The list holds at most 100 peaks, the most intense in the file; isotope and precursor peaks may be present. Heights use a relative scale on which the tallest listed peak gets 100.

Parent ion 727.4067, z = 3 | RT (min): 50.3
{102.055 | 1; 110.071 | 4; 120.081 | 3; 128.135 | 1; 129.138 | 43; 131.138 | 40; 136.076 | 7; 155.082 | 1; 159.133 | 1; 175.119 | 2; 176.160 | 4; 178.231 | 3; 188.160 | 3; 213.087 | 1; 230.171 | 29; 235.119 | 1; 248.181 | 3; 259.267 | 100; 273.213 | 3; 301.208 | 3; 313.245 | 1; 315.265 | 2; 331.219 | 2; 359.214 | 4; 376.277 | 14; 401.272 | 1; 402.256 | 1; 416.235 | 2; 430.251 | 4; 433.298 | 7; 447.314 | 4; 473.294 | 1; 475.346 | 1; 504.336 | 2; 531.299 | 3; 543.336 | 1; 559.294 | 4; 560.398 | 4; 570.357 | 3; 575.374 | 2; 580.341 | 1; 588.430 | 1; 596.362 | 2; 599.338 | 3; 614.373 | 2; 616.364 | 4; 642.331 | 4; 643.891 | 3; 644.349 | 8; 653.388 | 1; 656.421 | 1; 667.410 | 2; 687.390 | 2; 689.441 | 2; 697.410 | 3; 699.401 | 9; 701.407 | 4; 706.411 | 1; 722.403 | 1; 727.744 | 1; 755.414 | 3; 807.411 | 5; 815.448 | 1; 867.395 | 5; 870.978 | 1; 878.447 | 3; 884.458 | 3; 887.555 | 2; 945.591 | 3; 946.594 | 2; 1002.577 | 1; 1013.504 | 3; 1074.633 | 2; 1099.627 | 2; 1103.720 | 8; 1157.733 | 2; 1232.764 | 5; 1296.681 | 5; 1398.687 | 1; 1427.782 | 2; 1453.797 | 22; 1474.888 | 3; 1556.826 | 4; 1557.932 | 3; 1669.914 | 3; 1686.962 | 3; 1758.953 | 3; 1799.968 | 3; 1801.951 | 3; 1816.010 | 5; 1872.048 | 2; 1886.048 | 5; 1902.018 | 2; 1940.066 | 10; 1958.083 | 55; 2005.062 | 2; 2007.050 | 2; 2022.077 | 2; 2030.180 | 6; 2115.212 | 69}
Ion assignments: 102.055 = E immonium; 128.135 = reporter; 129.138 = reporter; 131.138 = reporter; 230.171 = cleaved tag; 273.213 = a(1); 301.208 = b(1); 376.277 = y(1); 402.256 = a(2); 430.251 = b(2); 447.314 = y(2); 531.299 = a(3); 559.294 = b(3); 560.398 = y(3); 642.331 = b(4)-CH4SO; 689.441 = y(4); 755.414 = b(5)-CH4SO; 884.458 = b(6)-CH4SO; 1013.504 = b(7)-CH4SO; 1103.720 = y(6); 1232.764 = y(7); 1427.782 = b(9)-CH4SO; 1474.888 = y(9); 1556.826 = b(10)-CH4SO; 1557.932 = y(10)-CH4SO; 1669.914 = b(11)-CH4SO; 1686.962 = y(11)-CH4SO; 1816.010 = y(12)-CH4SO
Rank 1: [+229.1629]-AEEM[+15.9949]IEEGK[+229.1629]ELAK[+229.1629] - fairly high
Formula: C86[13C]12H165N18[15N]3O31S | Calculated monoisotopic mass: 2179.2015 Da | Precursor mass error: -1.5 ppm | Share of listed intensity explained: 32% | Bond coverage: 10 of 12 | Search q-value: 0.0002

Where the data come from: This one is from Bacillus subtilis PY79. The peptides come from proteins digested with trypsin. The instrument used was Orbitrap Fusion.